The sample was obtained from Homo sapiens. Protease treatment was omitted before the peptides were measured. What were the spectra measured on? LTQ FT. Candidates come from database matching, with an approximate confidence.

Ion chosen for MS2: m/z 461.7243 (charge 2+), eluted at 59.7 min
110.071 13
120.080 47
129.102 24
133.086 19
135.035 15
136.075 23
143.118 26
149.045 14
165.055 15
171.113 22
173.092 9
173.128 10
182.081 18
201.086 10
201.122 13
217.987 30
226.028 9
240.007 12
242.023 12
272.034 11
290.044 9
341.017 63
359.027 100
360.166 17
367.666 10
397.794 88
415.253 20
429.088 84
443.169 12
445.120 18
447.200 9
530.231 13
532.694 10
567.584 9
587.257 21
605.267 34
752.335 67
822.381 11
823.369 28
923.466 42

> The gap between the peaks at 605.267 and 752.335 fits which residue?
The difference is 147.068, which corresponds to phenylalanine (F), residue mass 147.068.

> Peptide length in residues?
It contains 9 residues.

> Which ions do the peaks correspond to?
360.166 is y3 +HGF, 447.200 is y4 +S, 605.267 is y6 +GT, 752.335 is y7 +F, 823.369 is y8 +A, 171.113 is b2 +VA, 530.231 is y5-H2O, 587.257 is y6-H2O, 367.666 is y7-H2O²⁺, 143.118 is a2, 110.071 is immonium H, 120.080 is immonium F

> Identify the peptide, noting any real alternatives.
1) VAFGTSHGF, 0.90
2) VAFGAGTHY, 0.05

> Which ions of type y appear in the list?
y3, y4, y6, y7 and y8.

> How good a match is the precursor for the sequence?
Against the calculated m/z of 461.7245, the error is -0.5 ppm.

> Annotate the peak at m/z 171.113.
The ion b2 accounts for m/z 171.113: the first 2 residues (VA), charge 1+.